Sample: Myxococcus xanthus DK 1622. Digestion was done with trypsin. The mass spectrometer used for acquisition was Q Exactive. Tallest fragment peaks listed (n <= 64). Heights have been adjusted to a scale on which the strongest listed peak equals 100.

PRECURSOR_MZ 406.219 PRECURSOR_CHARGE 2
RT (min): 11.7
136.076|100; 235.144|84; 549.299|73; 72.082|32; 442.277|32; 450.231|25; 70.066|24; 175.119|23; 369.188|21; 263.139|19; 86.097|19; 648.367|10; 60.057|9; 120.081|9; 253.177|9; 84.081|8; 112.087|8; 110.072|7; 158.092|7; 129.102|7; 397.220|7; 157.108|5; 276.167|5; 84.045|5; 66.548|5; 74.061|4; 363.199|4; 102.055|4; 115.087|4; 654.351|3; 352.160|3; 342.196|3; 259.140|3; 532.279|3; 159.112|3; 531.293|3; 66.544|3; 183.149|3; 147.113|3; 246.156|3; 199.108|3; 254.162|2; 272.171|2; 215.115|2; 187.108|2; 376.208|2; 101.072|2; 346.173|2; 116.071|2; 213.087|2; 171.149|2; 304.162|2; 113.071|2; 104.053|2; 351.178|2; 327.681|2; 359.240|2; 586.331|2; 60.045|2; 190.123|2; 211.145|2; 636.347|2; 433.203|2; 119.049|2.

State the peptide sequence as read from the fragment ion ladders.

The neutral mass of the precursor (m/z 406.219, 2+) is 810.423 Da.

Reading from the C-terminal end, the y series starts at water plus a proton (19.018):
y1 175.119: +156.101 = R
y2 276.167: +101.048 = T
y3 363.199: +87.032 = S
y4 450.231: +87.032 = S
y5 549.299: +99.068 = V
y6 648.367: +99.068 = V
The whole peptide (MH+) lies 163.06 above the last y ion, matching Y

Match = YVVSSTR, mass (calc.) = 810.424 Da.

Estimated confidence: 0.99
Labelled peaks: 136.08 (imm(Y)), 235.14 (a2), 549.30 (y5), 72.08 (imm(V)), 450.23 (y4), 175.12 (y1), 263.14 (b2), 648.37 (y6), 112.09 (imm(R-NH3)), 158.09 (y1-NH3), 157.11 (y1-H2O), 276.17 (y2), 74.06 (imm(T)), 363.20 (y3), 259.14 (y2-NH3), 159.11 (internal-VS-CO), 531.29 (y5-H2O), 187.11 (internal-VS), 346.17 (y3-NH3), 60.05 (imm(S)), 433.20 (y4-NH3)